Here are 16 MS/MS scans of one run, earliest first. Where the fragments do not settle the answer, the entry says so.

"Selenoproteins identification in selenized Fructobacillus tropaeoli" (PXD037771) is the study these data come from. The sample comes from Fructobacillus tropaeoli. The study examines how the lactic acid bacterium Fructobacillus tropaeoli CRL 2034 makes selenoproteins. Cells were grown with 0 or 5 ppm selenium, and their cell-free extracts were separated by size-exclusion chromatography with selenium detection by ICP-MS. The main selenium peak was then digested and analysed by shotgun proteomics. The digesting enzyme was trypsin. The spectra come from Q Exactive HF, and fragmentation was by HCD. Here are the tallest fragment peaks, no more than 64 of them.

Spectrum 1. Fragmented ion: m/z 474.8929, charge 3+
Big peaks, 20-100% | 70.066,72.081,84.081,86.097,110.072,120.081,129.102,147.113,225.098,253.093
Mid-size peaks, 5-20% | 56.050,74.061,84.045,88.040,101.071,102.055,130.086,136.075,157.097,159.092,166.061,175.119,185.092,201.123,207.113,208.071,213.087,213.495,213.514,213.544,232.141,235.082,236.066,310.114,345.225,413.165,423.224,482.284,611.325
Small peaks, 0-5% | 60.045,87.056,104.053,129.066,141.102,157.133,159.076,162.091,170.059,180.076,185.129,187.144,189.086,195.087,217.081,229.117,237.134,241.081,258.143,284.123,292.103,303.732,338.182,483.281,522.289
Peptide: DHPDAEVHVFEK 0.25
Ions assigned: P immonium = 70.066, V immonium = 72.081, y1^2 = 74.061, E-H2O immonium = 84.045, K-NH3 immonium = 84.081, a1 = 88.040, E immonium = 102.055, H immonium = 110.072, F immonium = 120.081, y1-H2O = 129.102, y1-NH3 = 130.086, y1 = 147.113, int(PD-CO) = 185.092, int(EV-CO) = 201.123, int(PD) = 213.087, a2 = 225.098, int(EV) = 229.117, b2-H2O = 235.082, int(VH) = 237.134, b2 = 253.093, y2-H2O = 258.143, int(PDA) = 284.123, int(PDAE) = 413.165, y3 = 423.224, y4 = 522.289

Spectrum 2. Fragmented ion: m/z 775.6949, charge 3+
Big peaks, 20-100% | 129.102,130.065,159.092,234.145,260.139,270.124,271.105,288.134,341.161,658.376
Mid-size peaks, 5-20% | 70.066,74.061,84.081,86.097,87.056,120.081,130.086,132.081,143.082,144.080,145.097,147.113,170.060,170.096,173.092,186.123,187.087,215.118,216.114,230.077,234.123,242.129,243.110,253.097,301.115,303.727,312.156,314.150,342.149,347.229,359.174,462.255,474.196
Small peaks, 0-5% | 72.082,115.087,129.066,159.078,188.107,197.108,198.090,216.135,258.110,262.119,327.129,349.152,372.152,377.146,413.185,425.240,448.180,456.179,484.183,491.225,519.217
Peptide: WTAADNFSGATDEDGKPVDLSK with an M+1 precursor 0.90
Protein match: Contains 28 RHS repeats (RhsA) (R53137_KAKDMLNK_00832, A0ABM9MUM6)
Residues the ladder does not order: W1-T2, A4-K16, P17-V18
Ions assigned: P immonium = 70.066, V immonium = 72.082, y1^2 = 74.061, K-NH3 immonium = 84.081, L/I immonium = 86.097, N immonium = 87.056, int(AA-CO) = 115.087, F immonium = 120.081, int(GA) = 129.066, y1-H2O = 129.102, y1-NH3 = 130.086, int(AA) = 143.082, int(TA-CO) = 145.097, y1 = 147.113, W immonium = 159.092, int(TA) = 173.092, int(GK) = 186.123, y2-H2O = 216.135, int(DN) = 230.077, int(NF-CO) = 234.123, y2 = 234.145, int(AAD) = 258.110, a2 = 260.139, int(NF) = 262.119, b2-H2O = 270.124, b2 = 288.134, int(ADN) = 301.115, int(PVD) = 312.156, b3-H2O = 341.161, y3 = 347.229, int(NFS) = 349.152, b3 = 359.174, int(AADN) = 372.152, int(DNF) = 377.146, int(PVDL) = 425.240, int(ADNF) = 448.180, y4 = 462.255, y6 = 658.376

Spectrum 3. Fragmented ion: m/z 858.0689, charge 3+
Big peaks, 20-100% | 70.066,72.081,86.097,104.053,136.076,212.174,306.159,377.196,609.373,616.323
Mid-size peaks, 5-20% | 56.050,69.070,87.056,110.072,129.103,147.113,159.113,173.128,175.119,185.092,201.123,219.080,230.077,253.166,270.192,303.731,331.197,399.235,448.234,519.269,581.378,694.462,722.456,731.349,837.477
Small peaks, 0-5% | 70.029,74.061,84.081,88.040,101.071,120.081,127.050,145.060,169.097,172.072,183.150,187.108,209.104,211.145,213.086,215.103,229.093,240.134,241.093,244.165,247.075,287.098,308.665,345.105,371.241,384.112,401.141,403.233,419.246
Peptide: VREPLIDMNGNN[+0.9840]GSIDNDPAAAMR with an M+1 precursor 0.35; VREPLIDMN[+0.9840]GNNGSIDNDPAAAMR with an M+1 precursor 0.30; VREPLIDMNGNNGSIDN[+0.9840]DPAAAMR with an M+1 precursor 0.05; VREPLIDMNGN[+0.9840]NGSIDNDPAAAMR with an M+1 precursor 0.05
Ions assigned (best match): P immonium = 70.066, V immonium = 72.081, L/I immonium = 86.097, N immonium = 87.056, D immonium = 88.040, M immonium = 104.053, int(GS-H2O) = 127.050, int(GS) = 145.060, int(PA) = 169.097, int(NG) = 172.072, int(SI-CO) = 173.128, y1 = 175.119, int(PL-CO) = 183.150, int(DP-CO) = 185.092, int(SI) = 201.123, int(PL) = 211.145, int(DP) = 213.086, int(DM-CO) = 219.080, int(NN[+0.9840]) = 230.077, int(PAA) = 240.134, int(DM) = 247.075, int(GNN[+0.9840]) = 287.098, y2 = 306.159, y6^2 = 308.665, int(DND) = 345.105, y3 = 377.196, int(NGNN[+0.9840]) = 401.141, b7-H2O^2 = 403.233, y4 = 448.234, y5 = 519.269, y6 = 616.323, y7 = 731.349

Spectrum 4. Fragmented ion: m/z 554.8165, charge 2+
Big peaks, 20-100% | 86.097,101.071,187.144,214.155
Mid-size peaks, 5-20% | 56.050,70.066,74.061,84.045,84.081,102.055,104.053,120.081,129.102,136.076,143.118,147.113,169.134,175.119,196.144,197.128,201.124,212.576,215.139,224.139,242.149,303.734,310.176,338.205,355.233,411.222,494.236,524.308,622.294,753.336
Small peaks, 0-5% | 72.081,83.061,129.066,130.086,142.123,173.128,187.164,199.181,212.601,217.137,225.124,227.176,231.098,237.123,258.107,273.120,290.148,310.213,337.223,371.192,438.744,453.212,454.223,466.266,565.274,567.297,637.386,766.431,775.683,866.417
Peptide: TLQEILTYK 0.99
Protein match: DNA-directed RNA polymerase subunit beta (rpoB, A0A3F3HHE0)
Residues the ladder does not order: T1-L2
Ions assigned: a1 = 74.061, E-H2O immonium = 84.045, K-NH3 immonium = 84.081, L/I immonium = 86.097, Q immonium = 101.071, E immonium = 102.055, y1-H2O = 129.102, y1-NH3 = 130.086, Y immonium = 136.076, y1 = 147.113, a2 = 187.144, b2-H2O = 197.128, int(IL-CO) = 199.181, int(LQ-CO) = 214.155, b2 = 215.139, int(IL) = 227.176, int(LQ) = 242.149, int(QE) = 258.107, y2 = 310.176, int(LQE) = 371.192, y3 = 411.222, y7-H2O^2 = 438.744, y4 = 524.308, y5 = 637.386, y6 = 766.431

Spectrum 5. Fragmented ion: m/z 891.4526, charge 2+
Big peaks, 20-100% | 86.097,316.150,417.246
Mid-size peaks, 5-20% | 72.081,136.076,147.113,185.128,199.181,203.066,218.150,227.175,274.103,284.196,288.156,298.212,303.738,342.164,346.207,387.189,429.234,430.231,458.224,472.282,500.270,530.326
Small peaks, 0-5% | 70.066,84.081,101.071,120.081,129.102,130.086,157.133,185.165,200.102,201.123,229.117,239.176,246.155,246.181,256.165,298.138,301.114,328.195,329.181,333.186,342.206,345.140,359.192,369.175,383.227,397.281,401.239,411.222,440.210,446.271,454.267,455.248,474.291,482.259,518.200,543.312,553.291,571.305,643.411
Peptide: SDLLAAYSDSDLIAQAK with an M+1 precursor 0.99
Residues the ladder does not order: S1-D2, Y7-D11
Ions assigned: K-NH3 immonium = 84.081, L/I immonium = 86.097, Q immonium = 101.071, y1-H2O = 129.102, y1-NH3 = 130.086, Y immonium = 136.076, y1 = 147.113, int(LA-CO) = 157.133, int(LA) = 185.128, int(LL-CO) = 199.181, int(AQ) = 200.102, y2-NH3 = 201.123, b2 = 203.066, y2 = 218.150, int(LL) = 227.175, int(DL) = 229.117, int(LAA) = 256.165, a3 = 288.156, b3-H2O = 298.138, int(LLA) = 298.212, b3 = 316.150, y3-H2O = 328.195, y3-NH3 = 329.181, y3 = 346.207, a4 = 401.239, b4-H2O = 411.222, y4 = 417.246, b4 = 429.234, b5-H2O = 482.259, b5 = 500.270, y5 = 530.326, a6 = 543.312, b6-H2O = 553.291, b6 = 571.305, y6 = 643.411

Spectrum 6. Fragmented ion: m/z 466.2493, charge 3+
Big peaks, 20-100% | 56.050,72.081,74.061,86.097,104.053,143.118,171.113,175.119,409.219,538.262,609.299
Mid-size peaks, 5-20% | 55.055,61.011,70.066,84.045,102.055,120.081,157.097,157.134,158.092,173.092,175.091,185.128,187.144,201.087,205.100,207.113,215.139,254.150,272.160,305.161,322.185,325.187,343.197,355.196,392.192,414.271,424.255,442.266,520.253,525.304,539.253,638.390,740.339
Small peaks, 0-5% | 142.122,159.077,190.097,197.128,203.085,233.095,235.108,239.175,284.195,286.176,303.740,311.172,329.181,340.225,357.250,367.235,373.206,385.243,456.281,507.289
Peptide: VALTGLTMAESFR with an M+1 precursor 0.99
Protein match: ATP synthase subunit beta (atpD, A0A3F3H0Q5)
Residues the ladder does not order: V1-A2, L6-T7
Ions assigned: V immonium = 72.081, T immonium = 74.061, E-H2O immonium = 84.045, L/I immonium = 86.097, E immonium = 102.055, M immonium = 104.053, F immonium = 120.081, a2 = 143.118, int(AL-CO) = 157.134, y1-NH3 = 158.092, int(TG) = 159.077, b2 = 171.113, int(AE-CO) = 173.092, int(MA-CO) = 175.091, y1 = 175.119, int(AL) = 185.128, int(LT-CO) = 187.144, int(LT-H2O) = 197.128, int(AE) = 201.087, int(MA) = 203.085, int(TM-CO) = 205.100, int(SF-CO) = 207.113, int(LT) = 215.139, int(TM) = 233.095, int(SF) = 235.108, int(LTG-H2O) = 254.150, int(LTG) = 272.160, b3 = 284.195, int(ALT) = 286.176, y2-NH3 = 305.161, y2 = 322.185, int(ALTG) = 343.197, a4 = 357.250, b4-H2O = 367.235, int(TGLT) = 373.206, b4 = 385.243, y3-NH3 = 392.192, y3 = 409.219, a5 = 414.271, b5-H2O = 424.255, b5 = 442.266, y4-H2O = 520.253, y4 = 538.262, y5 = 609.299, b7-H2O = 638.390, y6 = 740.339

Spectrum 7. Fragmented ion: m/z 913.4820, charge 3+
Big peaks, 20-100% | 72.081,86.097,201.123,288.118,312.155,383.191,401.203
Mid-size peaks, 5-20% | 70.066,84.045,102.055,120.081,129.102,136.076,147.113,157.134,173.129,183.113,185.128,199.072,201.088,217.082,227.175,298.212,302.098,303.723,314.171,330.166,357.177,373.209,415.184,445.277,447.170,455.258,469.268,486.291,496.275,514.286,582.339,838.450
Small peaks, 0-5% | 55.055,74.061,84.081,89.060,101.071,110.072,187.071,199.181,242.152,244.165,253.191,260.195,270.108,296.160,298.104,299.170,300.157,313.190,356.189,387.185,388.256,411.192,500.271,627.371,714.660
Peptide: LSEALLDGEITTEDVVTIGAQHGQIK with an M+1 precursor 0.90
Protein match: ATP-binding subunit ClpA (ClpA) (FTRO_0050940, A0A3F3H046)
Residues the ladder does not order: L1-S2, D7-I18, G19-Q21
Ions assigned: V immonium = 72.081, y1^2 = 74.061, E-H2O immonium = 84.045, K-NH3 immonium = 84.081, L/I immonium = 86.097, Q immonium = 101.071, E immonium = 102.055, H immonium = 110.072, y1-H2O = 129.102, y1 = 147.113, int(AL-CO) = 157.134, a2 = 173.129, b2-H2O = 183.113, int(AL) = 185.128, int(GE) = 187.071, int(SE-H2O) = 199.072, int(LL-CO) = 199.181, int(EA) = 201.088, b2 = 201.123, int(SE) = 217.082, int(LL) = 227.175, int(QI) = 242.152, y2 = 260.195, int(SEA-H2O) = 270.108, int(SEA) = 288.118, int(EAL-H2O) = 296.160, int(ALL) = 298.212, int(GQI) = 299.170, int(GEI) = 300.157, int(DGE) = 302.098, b3-H2O = 312.155, int(EAL) = 314.171, b3 = 330.166, a4 = 373.209, b4-H2O = 383.191, y3 = 388.256, b4 = 401.203, int(LDGE) = 415.184, y4 = 445.277, int(TTED) = 447.170, a5 = 486.291, b5-H2O = 496.275, b5 = 514.286, y5 = 582.339, b6 = 627.371, y8 = 838.450

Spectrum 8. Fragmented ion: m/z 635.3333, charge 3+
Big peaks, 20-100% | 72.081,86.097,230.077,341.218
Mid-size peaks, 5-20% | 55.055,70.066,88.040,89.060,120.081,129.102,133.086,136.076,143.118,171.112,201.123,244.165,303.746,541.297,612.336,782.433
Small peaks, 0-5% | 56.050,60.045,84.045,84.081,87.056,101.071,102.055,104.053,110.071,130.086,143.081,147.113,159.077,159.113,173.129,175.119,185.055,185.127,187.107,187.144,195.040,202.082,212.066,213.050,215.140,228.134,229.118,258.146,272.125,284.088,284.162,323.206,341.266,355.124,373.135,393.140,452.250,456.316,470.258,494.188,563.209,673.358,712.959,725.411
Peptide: DNYTSLASVAVGIAAEPPK with an M+1 precursor 0.99
Protein match: 33 kDa chaperonin (hslO, A0ABN9YQT4)
Residues the ladder does not order: D1-N2, S5-V11
Ions assigned: S immonium = 60.045, P immonium = 70.066, V immonium = 72.081, E-H2O immonium = 84.045, K-NH3 immonium = 84.081, L/I immonium = 86.097, N immonium = 87.056, a1 = 88.040, E immonium = 102.055, y1-H2O = 129.102, y1-NH3 = 130.086, Y immonium = 136.076, int(AA) = 143.081, y1 = 147.113, int(AS) = 159.077, int(SV-CO) = 159.113, y3^2 = 171.112, int(SL-CO) = 173.129, int(LA) = 185.127, int(SV) = 187.107, int(SL) = 201.123, a2 = 202.082, b2-H2O = 212.066, b2-NH3 = 213.050, int(AVG) = 228.134, b2 = 230.077, y2 = 244.165, int(ASV) = 258.146, int(AAE) = 272.125, y3-H2O = 323.206, y3 = 341.218, b3 = 393.140, y4-H2O = 452.250, y4 = 470.258, b4 = 494.188, y5 = 541.297, b5-H2O = 563.209, y6 = 612.336, y7 = 725.411, y8 = 782.433

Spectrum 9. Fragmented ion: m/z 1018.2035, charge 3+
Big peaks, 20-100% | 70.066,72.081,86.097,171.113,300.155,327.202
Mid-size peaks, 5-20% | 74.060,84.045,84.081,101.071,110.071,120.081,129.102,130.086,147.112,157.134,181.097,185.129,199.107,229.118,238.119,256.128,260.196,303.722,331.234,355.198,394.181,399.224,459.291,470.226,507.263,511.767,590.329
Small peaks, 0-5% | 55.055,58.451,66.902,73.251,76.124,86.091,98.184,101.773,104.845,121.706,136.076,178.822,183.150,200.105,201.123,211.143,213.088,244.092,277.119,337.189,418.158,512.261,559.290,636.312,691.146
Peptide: AANHIESTVVALDLPTGVN[+0.9840]GTTGQIMGAALK with an M+2 precursor 0.55
Ions assigned: P immonium = 70.066, V immonium = 72.081, y1^2 = 74.060, E-H2O immonium = 84.045, K-NH3 immonium = 84.081, L/I immonium = 86.097, Q immonium = 101.071, H immonium = 110.071, y1-H2O = 129.102, y1-NH3 = 130.086, y1 = 147.112, int(AL-CO) = 157.134, int(VA) = 171.113, int(PT-H2O) = 181.097, int(LP-CO) = 183.150, int(AL) = 185.129, int(PT) = 199.107, int(GAA) = 200.105, int(TV) = 201.123, int(LP) = 211.143, int(LD) = 229.118, int(PTG-H2O) = 238.119, int(PTG) = 256.128, y2 = 260.196, int(ALD) = 300.155, y3 = 331.234, int(PTGV) = 355.198, b4 = 394.181, int(VALD) = 399.224, y5 = 459.291, int(PTGVN[+0.9840]) = 470.226, b5 = 507.263, b10^2 = 511.767, y6 = 590.329, b6 = 636.312

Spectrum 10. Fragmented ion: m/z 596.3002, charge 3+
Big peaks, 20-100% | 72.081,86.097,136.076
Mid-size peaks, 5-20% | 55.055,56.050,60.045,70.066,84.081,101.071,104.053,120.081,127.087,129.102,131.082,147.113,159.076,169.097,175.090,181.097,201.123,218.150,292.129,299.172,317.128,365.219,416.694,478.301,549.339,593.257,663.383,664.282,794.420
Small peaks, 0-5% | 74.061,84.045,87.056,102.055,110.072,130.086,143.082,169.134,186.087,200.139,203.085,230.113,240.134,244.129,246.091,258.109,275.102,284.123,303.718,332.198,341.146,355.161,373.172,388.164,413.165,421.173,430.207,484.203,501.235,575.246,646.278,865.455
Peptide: YQETAAVSAAMNALFAK with an M+1 precursor 0.99
Protein match: DUF1542 domain-containing protein (FTRO_0010680, A0A3F3GW66)
Residues the ladder does not order: Y1-Q2, T4-A5, A6-A9
Ions assigned: S immonium = 60.045, V immonium = 72.081, y1^2 = 74.061, E-H2O immonium = 84.045, K-NH3 immonium = 84.081, L/I immonium = 86.097, N immonium = 87.056, Q immonium = 101.071, E immonium = 102.055, M immonium = 104.053, F immonium = 120.081, y1-H2O = 129.102, y1-NH3 = 130.086, int(SA-CO) = 131.082, Y immonium = 136.076, int(AA) = 143.082, y1 = 147.113, int(SA) = 159.076, int(AM-CO) = 175.090, int(NA) = 186.087, y2-H2O = 200.139, y2-NH3 = 201.123, int(AM) = 203.085, y2 = 218.150, int(SAA) = 230.113, int(TAA) = 244.129, int(MN) = 246.091, int(QE) = 258.109, b2-NH3 = 275.102, b2 = 292.129, int(NAL) = 299.172, int(AMN) = 317.128, y6^2 = 332.198, y3 = 365.219, int(ETAA) = 373.172, int(AAMN) = 388.164, b3 = 421.173, y4 = 478.301, y5 = 549.339, b5-H2O = 575.246, b5 = 593.257, b6-H2O = 646.278, y6 = 663.383, y7 = 794.420, y8 = 865.455

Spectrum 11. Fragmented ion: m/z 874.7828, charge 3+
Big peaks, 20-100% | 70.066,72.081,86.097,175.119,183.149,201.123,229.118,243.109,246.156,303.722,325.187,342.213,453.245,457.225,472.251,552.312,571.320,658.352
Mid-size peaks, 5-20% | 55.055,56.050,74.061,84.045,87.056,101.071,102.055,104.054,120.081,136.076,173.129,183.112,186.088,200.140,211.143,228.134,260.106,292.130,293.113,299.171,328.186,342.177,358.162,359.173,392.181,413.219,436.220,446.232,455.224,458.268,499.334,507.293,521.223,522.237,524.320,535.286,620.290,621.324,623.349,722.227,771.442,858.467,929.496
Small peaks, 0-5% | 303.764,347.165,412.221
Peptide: VEVEYYGAMVPLNQVASISVPEAR with an M+1 precursor 0.98
Protein match: Ribosome-recycling factor (frr, A0ABM9MSH1)
Residues the ladder does not order: V1-E2, Y6-V15, P21-E22
Ions assigned: P immonium = 70.066, V immonium = 72.081, E-H2O immonium = 84.045, L/I immonium = 86.097, N immonium = 87.056, Q immonium = 101.071, E immonium = 102.055, M immonium = 104.054, Y immonium = 136.076, y1 = 175.119, int(PL-CO) = 183.149, int(LN-CO) = 200.140, a2 = 201.123, int(PL) = 211.143, int(LN) = 228.134, b2 = 229.118, int(NQ) = 243.109, y2 = 246.156, int(GAM) = 260.106, int(YGA) = 292.130, int(EY) = 293.113, int(QVA) = 299.171, int(PLN) = 325.187, b3 = 328.186, int(NQV) = 342.177, int(EVE) = 358.162, int(GAMV) = 359.173, int(VEY) = 392.181, int(PLNQ) = 453.245, y4-NH3 = 455.224, b4 = 457.225, y4 = 472.251, int(EVEY) = 521.223, int(PLNQV) = 552.312, y5 = 571.320, b5 = 620.290, int(PLNQVA) = 623.349, y6 = 658.352, y7 = 771.442, y8 = 858.467, y9 = 929.496

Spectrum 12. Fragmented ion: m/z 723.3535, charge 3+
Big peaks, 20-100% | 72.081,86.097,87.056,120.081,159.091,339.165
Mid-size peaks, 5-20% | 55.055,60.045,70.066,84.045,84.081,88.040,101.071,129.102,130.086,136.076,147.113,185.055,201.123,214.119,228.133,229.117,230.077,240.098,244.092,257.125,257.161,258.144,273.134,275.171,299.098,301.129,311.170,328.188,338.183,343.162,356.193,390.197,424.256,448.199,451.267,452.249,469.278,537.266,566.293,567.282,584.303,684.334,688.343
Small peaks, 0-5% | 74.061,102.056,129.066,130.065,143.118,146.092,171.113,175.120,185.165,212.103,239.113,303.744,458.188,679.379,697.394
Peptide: QQVIDLNDSAVNWFFDQK with an M+1 precursor 0.95
Protein match: Pore-forming protein (R53137_KAKDMLNK_00152, A0ABN9YJT5)
Residues the ladder does not order: N7-W13
Ions assigned: S immonium = 60.045, V immonium = 72.081, y1^2 = 74.061, Q-NH3 immonium = 84.045, K-NH3 immonium = 84.081, L/I immonium = 86.097, N immonium = 87.056, D immonium = 88.040, a1 = 101.071, F immonium = 120.081, y1-H2O = 129.102, y1-NH3 = 130.086, int(AV-CO) = 143.118, y1 = 147.113, W immonium = 159.091, int(AV) = 171.113, int(ID-CO) = 201.123, int(VN) = 214.119, int(QV) = 228.133, int(ID) = 229.117, int(ND) = 230.077, b2-H2O = 239.113, b2-NH3 = 240.098, int(DQ) = 244.092, b2 = 257.125, y2-H2O = 257.161, y2-NH3 = 258.144, int(NW-CO) = 273.134, y2 = 275.171, int(NW) = 301.129, int(VID) = 328.188, b3-H2O = 338.183, b3-NH3 = 339.165, int(DLN) = 343.162, b3 = 356.193, y3 = 390.197, int(NWF) = 448.199, b4-H2O = 451.267, b4-NH3 = 452.249, int(DLND) = 458.188, b4 = 469.278, y4 = 537.266, b5-H2O = 566.293, b5-NH3 = 567.282, b5 = 584.303, b6-H2O = 679.379, y5 = 684.334, b6 = 697.394

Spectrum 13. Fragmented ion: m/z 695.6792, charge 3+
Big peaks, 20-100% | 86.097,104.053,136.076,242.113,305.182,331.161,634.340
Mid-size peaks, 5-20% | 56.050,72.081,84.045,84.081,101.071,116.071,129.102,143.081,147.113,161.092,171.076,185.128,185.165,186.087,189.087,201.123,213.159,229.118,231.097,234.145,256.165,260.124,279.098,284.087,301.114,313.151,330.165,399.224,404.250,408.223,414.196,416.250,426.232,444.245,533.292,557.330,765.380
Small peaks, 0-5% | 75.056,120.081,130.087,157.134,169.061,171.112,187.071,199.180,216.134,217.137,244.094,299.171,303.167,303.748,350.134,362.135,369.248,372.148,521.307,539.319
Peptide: STAALLGQDAYDLMTEVASK with an M+1 precursor 0.99
Residues the ladder does not order: S1-T2, G7-L13
Ions assigned: V immonium = 72.081, E-H2O immonium = 84.045, K-NH3 immonium = 84.081, L/I immonium = 86.097, Q immonium = 101.071, M immonium = 104.053, y1-H2O = 129.102, y1-NH3 = 130.087, Y immonium = 136.076, int(AA) = 143.081, y1 = 147.113, int(AL-CO) = 157.134, a2 = 161.092, b2-H2O = 171.076, int(LG) = 171.112, int(AL) = 185.128, int(GQ) = 186.087, int(DA) = 187.071, b2 = 189.087, int(DL-CO) = 201.123, y2-H2O = 216.134, int(DL) = 229.118, int(TE) = 231.097, y2 = 234.145, b3-H2O = 242.113, int(QD) = 244.094, int(AAL) = 256.165, b3 = 260.124, int(YD) = 279.098, int(LGQ) = 299.171, int(GQD) = 301.114, a4 = 303.167, y3 = 305.182, b4-H2O = 313.151, int(TEV) = 330.165, b4 = 331.161, int(DAY) = 350.134, int(MTE) = 362.135, int(AALL) = 369.248, int(GQDA) = 372.148, y4 = 404.250, int(LGQD) = 414.196, a5 = 416.250, b5-H2O = 426.232, b5 = 444.245, y5 = 533.292, b6-H2O = 539.319, b6 = 557.330, y6 = 634.340, y7 = 765.380

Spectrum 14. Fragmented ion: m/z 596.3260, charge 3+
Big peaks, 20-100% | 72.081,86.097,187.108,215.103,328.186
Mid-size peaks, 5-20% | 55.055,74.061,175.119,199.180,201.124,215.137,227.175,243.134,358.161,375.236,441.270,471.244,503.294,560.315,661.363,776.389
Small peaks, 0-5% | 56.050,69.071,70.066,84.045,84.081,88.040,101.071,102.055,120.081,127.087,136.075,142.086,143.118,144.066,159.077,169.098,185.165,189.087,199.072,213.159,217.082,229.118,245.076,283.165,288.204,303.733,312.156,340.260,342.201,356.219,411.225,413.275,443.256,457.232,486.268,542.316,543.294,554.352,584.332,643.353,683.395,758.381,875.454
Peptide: DVLILEDIVDTGQSLR with an M+1 precursor 0.99
Protein match: Hypoxanthine phosphoribosyltransferase (FTRO_0040450, A0A3F3GZE0)
Residues the ladder does not order: D1-V2, D7-I8
Ions assigned: V immonium = 72.081, T immonium = 74.061, E-H2O immonium = 84.045, L/I immonium = 86.097, a1 = 88.040, Q immonium = 101.071, E immonium = 102.055, int(TG) = 159.077, y1 = 175.119, int(VL-CO) = 185.165, a2 = 187.108, int(DT-CO) = 189.087, int(DT-H2O) = 199.072, int(LI-CO) = 199.180, int(SL) = 201.124, int(VL) = 213.159, b2 = 215.103, int(LE-CO) = 215.137, int(DT) = 217.082, int(LI) = 227.175, int(DI) = 229.118, int(LE) = 243.134, int(ED) = 245.076, y2 = 288.204, b3 = 328.186, int(LIL) = 340.260, int(ILE) = 356.219, int(LED) = 358.161, y3 = 375.236, a4 = 413.275, b4 = 441.270, int(EDIV) = 457.232, int(ILED) = 471.244, y4-NH3 = 486.268, y4 = 503.294, y5-NH3 = 543.294, b5 = 554.352, y5 = 560.315, y6-H2O = 643.353, y6 = 661.363, b6 = 683.395, y7-H2O = 758.381, y7 = 776.389, y8 = 875.454

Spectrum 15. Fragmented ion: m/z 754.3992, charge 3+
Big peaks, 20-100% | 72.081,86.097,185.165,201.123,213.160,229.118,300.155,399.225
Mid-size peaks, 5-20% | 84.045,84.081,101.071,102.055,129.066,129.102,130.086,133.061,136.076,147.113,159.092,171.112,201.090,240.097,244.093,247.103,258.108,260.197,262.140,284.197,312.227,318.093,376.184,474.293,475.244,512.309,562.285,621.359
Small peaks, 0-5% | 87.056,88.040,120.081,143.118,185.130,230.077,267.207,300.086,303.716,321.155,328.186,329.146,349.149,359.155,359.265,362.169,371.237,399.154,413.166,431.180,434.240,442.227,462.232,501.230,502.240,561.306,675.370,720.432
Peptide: DLAVLVDDSIDQQQVFDVIK with an M+1 precursor 0.98
Protein match: Phenylalanine--tRNA ligase beta subunit (pheT, A0A3F3H4E8)
Residues the ladder does not order: D1-L2, V6-Q14
Ions assigned: V immonium = 72.081, Q-NH3 immonium = 84.045, K-NH3 immonium = 84.081, L/I immonium = 86.097, a1 = 88.040, Q immonium = 101.071, F immonium = 120.081, y1-H2O = 129.102, y1-NH3 = 130.086, int(AV-CO) = 143.118, y1 = 147.113, int(AV) = 171.112, int(LA) = 185.130, int(VL-CO) = 185.165, a2 = 201.123, int(VL) = 213.160, b2 = 229.118, int(DQ) = 244.093, y2 = 260.197, int(LAV) = 284.197, b3 = 300.155, int(VLV) = 312.227, int(DDS) = 318.093, int(LVD) = 328.186, y3 = 359.265, int(VFD) = 362.169, b4 = 399.225, int(DDSI) = 431.180, y4 = 474.293, b5 = 512.309, y5 = 621.359, y6 = 720.432

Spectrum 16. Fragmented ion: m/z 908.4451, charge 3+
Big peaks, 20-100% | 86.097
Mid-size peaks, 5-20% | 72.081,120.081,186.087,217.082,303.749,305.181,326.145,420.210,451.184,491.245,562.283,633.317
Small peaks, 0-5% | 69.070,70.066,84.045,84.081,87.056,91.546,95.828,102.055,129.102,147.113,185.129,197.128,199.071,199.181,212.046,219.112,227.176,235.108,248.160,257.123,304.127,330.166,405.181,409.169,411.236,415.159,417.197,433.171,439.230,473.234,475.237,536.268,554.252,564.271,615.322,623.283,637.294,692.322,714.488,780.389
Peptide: FSSEIQDPNNISEIIANAFAAAN[+0.9840]GTK 0.90
Protein match: Acetolactate synthase large subunit or other thiamine pyrophosphate-requiring enzyme (IlvB) (R53137_KAKDMLNK_00049, A0ABM9MLC6)
Residues the ladder does not order: F1-S2, S3-E4, D7-A18
Ions assigned: P immonium = 70.066, E-H2O immonium = 84.045, K-NH3 immonium = 84.081, L/I immonium = 86.097, N immonium = 87.056, E immonium = 102.055, F immonium = 120.081, y1-H2O = 129.102, y1 = 147.113, int(IA) = 185.129, int(AN) = 186.087, int(SE-H2O) = 199.071, int(II-CO) = 199.181, int(SE) = 217.082, int(AF) = 219.112, int(II) = 227.176, b2 = 235.108, y2 = 248.160, int(ANA) = 257.123, b3-H2O = 304.127, y3 = 305.181, int(PNN) = 326.145, int(SEI) = 330.166, int(SSEI) = 417.197, y4 = 420.210, b4-H2O = 433.171, int(PNNI) = 439.230, b4 = 451.184, y5-H2O = 473.234, y5 = 491.245, a5 = 536.268, y6 = 562.283, b5 = 564.271, y7 = 633.317, b6 = 692.322, y8 = 780.389